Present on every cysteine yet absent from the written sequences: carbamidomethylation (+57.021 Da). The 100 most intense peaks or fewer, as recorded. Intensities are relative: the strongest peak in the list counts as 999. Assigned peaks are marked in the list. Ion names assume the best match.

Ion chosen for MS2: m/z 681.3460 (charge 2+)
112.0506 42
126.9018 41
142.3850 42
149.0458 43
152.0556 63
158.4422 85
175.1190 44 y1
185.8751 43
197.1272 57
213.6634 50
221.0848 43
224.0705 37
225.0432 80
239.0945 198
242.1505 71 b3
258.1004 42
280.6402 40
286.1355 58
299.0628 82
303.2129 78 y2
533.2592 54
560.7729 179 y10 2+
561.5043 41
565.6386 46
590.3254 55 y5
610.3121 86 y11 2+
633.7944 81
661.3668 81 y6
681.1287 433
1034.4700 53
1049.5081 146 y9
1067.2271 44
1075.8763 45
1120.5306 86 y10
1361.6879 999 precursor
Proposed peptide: AAVADCLAATDKR
Estimated confidence: 99%
Modifications: only the fixed ones | Intensity explained: 50% | Bond coverage: 7 of 12 | Protein match: UDP-N-acetyl-D-mannosamine dehydrogenase (wecC, P67066) | Residues: 305-317 | Organism: Escherichia coli | Precursor neutral mass: 1360.677 Da | Residues the ladder does not order: D5-L7, A9-D11

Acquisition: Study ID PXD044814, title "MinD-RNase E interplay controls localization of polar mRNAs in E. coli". The sample material stems from Escherichia coli. The study asks which proteins localize E. coli mRNAs to the cell poles. Polar transcripts tagged with MS2 binding sites, or an untagged binding-site control, were expressed in a minicell-producing strain. Proteins bound to MS2-GFP were pulled down from purified minicells with anti-GFP and identified by LC-MS/MS. Recorded for this sample: strain: chi1488 (minicell-producing); material: minicells (cell poles); extract: anti-GFP pull-down of MS2-GFP-bound RNA, on-bead tryptic digest. Enzymatic digestion was performed using trypsin. Note that the instrument was Q Exactive Plus. The peak lists were processed by MaxQuant, which moves fragments of known charge to their 1+ m/z.